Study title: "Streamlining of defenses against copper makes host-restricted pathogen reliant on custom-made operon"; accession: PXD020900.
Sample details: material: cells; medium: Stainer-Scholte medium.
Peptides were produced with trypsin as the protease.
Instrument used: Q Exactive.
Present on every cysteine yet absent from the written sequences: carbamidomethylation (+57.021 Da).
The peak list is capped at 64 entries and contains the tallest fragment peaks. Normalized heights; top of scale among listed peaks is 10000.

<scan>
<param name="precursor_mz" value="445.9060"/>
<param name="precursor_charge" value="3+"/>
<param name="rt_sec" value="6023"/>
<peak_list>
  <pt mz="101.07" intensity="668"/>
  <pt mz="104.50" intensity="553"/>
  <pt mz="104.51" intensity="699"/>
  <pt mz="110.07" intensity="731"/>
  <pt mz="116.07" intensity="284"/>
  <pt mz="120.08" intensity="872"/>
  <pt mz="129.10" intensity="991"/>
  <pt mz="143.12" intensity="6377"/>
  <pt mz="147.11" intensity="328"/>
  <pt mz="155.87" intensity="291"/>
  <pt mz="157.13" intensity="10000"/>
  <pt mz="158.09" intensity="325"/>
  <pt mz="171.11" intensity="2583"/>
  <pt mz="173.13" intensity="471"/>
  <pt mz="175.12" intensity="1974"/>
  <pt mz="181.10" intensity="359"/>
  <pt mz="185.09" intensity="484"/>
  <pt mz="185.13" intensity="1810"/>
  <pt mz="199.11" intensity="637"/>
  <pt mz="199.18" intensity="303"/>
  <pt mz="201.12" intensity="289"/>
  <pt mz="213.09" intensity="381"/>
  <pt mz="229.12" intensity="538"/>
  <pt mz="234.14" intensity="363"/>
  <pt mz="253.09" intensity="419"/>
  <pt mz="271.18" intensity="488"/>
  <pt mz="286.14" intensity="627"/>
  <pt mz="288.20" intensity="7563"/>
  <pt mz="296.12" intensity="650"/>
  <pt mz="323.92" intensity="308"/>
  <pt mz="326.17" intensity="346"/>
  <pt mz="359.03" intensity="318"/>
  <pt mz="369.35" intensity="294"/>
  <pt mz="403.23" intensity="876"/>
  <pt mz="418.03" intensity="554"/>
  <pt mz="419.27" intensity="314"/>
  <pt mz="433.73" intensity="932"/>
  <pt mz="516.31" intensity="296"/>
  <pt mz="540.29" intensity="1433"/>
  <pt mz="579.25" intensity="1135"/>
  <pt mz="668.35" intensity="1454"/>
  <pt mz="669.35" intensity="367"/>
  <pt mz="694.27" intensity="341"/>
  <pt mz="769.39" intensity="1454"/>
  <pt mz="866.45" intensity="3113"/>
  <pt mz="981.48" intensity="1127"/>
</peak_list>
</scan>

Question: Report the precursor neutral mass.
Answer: 1334.696 Da. Working: subtract the proton mass 1.00728 from the m/z, then multiply by 3.

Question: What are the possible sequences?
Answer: ALGIDPTQHDIR
ID confidence: 99%

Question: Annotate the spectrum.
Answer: 157.13: a(2); 288.20: y(2); 143.12: internal LG-CO; 866.45: y(7); 171.11: internal LG; 175.12: y(1); 185.13: b(2); 668.35: parent^2+; 769.39: y(6); 540.29: y(4); 579.25: internal PTQHD; 981.48: y(8); 433.73: y(7)^2+; 403.23: y(3); 110.07: imm. H; 101.07: imm. Q; 199.11: internal PT; 286.14: internal GID; 229.12: internal ID; 271.18: y(2)-NH3; 185.09: internal DP-CO; 253.09: internal HD; 213.09: internal DP; 181.10: internal PT-H2O; 326.17: internal IDP; 158.09: y(1)-NH3; 201.12: internal ID-CO

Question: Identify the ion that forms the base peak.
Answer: mz=157.13; ion=a(2); description=the first 2 residues (AL), charge 1+, minus CO